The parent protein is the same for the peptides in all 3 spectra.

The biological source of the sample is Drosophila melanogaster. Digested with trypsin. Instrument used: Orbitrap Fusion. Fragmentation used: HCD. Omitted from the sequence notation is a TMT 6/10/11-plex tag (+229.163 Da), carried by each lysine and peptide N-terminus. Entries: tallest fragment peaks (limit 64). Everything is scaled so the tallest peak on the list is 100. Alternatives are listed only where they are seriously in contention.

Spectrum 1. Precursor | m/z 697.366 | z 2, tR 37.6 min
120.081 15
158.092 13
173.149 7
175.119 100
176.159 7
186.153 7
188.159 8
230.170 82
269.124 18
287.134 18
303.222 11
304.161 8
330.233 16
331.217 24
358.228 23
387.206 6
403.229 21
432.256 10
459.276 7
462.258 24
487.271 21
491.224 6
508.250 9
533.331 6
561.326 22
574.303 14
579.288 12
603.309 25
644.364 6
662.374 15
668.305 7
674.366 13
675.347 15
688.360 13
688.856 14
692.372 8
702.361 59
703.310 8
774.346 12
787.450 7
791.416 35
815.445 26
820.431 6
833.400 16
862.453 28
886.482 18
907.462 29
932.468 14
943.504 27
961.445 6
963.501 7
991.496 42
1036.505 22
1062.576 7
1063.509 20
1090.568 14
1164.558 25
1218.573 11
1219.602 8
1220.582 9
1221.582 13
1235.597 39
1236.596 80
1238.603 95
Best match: QESQIAGFER (99%)
Ions assigned: 120.08 = imm F, 158.09 = y1-NH3, 175.12 = y1, 230.17 = cleaved tag, 287.13 = y2-NH3, 304.16 = y2, 330.23 = a1, 358.23 = b1, 459.28 = a2, 487.27 = b2, 491.22 = y4-NH3, 508.25 = y4, 574.30 = b3, 579.29 = y5, 674.37 = y6-H2O, 675.35 = y6-NH3, 688.36 = parent-H2O++, 688.86 = parent-NH3++, 692.37 = y6, 702.36 = b4, 787.45 = a5, 815.45 = b5, 820.43 = y7, 886.48 = b6, 907.46 = y8, 943.50 = b7, 1036.51 = y9, 1062.58 = a8, 1090.57 = b8

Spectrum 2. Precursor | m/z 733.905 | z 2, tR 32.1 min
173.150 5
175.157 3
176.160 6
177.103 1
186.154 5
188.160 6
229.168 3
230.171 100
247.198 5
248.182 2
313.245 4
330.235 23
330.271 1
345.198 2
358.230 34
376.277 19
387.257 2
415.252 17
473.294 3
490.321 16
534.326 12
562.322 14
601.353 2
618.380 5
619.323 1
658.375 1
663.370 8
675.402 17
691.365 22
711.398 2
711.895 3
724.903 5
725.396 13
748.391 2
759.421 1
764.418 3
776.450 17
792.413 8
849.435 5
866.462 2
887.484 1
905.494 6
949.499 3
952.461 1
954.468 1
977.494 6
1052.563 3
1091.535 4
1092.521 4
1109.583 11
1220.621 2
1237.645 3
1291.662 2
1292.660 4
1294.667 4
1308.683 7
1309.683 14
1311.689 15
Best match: QGFETGQNK (99%)
Ions assigned: 230.17 = cleaved tag, 330.24 = a1, 358.23 = b1, 376.28 = y1, 387.26 = a2, 415.25 = b2, 473.29 = y2-NH3, 490.32 = y2, 534.33 = a3, 562.32 = b3, 601.35 = y3-NH3, 618.38 = y3, 658.38 = y4-NH3, 663.37 = a4, 675.40 = y4, 691.37 = b4, 724.90 = parent-H2O++, 725.40 = parent-NH3++, 759.42 = y5-NH3, 764.42 = a5, 776.45 = y5, 792.41 = b5, 849.44 = b6, 887.48 = y6-H2O, 905.49 = y6, 949.50 = a7, 977.49 = b7, 1052.56 = y7, 1091.54 = b8, 1109.58 = y8

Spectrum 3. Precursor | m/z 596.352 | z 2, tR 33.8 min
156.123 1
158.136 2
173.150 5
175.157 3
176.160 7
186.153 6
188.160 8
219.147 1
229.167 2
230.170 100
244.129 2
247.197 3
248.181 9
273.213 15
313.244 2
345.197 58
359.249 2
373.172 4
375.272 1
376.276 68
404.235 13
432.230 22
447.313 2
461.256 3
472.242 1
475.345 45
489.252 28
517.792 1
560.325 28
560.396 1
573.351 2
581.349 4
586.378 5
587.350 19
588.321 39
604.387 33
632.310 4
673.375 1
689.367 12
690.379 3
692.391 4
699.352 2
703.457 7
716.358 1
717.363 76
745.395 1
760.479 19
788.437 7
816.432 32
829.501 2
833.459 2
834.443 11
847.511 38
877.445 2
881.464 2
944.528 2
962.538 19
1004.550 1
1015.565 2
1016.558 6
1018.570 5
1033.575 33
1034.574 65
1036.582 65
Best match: DSGVEVK (99%)
Ions assigned: 230.17 = cleaved tag, 244.13 = internal SGV, 345.20 = b1, 359.25 = y1-NH3, 373.17 = internal SGVE, 376.28 = y1, 404.24 = a2, 432.23 = b2, 461.26 = a3, 475.35 = y2, 489.25 = b3, 560.33 = a4, 586.38 = y3-H2O, 587.35 = parent-H2O++, 588.32 = b4, 604.39 = y3, 689.37 = a5, 699.35 = b5-H2O, 703.46 = y4, 717.36 = b5, 760.48 = y5, 788.44 = a6, 816.43 = b6, 829.50 = y6-H2O, 847.51 = y6

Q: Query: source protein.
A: Muscle-specific protein 300 kDa (Msp300, M9MRD1).